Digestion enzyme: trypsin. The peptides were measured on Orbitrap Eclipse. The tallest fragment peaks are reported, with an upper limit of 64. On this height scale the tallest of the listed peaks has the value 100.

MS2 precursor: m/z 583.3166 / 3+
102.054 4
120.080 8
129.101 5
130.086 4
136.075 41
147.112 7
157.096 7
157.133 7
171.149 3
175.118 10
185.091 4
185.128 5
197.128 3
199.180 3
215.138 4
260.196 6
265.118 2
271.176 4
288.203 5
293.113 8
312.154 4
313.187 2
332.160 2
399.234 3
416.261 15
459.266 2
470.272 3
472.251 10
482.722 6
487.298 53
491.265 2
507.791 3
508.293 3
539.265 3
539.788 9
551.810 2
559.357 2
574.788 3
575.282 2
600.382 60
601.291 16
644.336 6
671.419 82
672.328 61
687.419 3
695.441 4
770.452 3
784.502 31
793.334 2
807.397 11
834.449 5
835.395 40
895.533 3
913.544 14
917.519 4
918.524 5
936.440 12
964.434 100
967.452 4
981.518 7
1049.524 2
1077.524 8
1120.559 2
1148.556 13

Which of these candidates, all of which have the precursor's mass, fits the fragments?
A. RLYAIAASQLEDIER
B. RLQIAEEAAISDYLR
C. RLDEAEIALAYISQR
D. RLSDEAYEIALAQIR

D, RLSDEAYEIALAQIR.

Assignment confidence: 0.99
Explained peaks: immonium E = 102.054 | immonium Y = 136.075 | internal-IA-CO = 157.133 | y1 = 175.118 | internal-IA = 185.128 | internal-YE-CO = 265.118 | y2-NH3 = 271.176 | y2 = 288.203 | internal-YE = 293.113 | internal-LAQ = 313.187 | y3-NH3 = 399.234 | y3 = 416.261 | y4-NH3 = 470.272 | b4 = 472.251 | b8²⁺ = 482.722 | y4 = 487.298 | b9²⁺ = 539.265 | b10²⁺ = 574.788 | y5 = 600.382 | b5 = 601.291 | a6 = 644.336 | y6 = 671.419 | b6 = 672.328 | y7 = 784.502 | a7 = 807.397 | b7 = 835.395 | y8-H2O = 895.533 | y8 = 913.544 | a8 = 936.440 | b8 = 964.434 | a9 = 1049.524 | b9 = 1077.524 | a10 = 1120.559 | b10 = 1148.556
Further peaks fit a co-eluting peptide: SPFM[Oxidation]QWLLK [z=2] - y1 = 147.112 | b2 = 185.091 | y2 = 260.196 | b3 = 332.160 | y4 = 559.357 | y5 = 687.419 | b6 = 793.334 | y6 = 834.449 | y7 = 981.518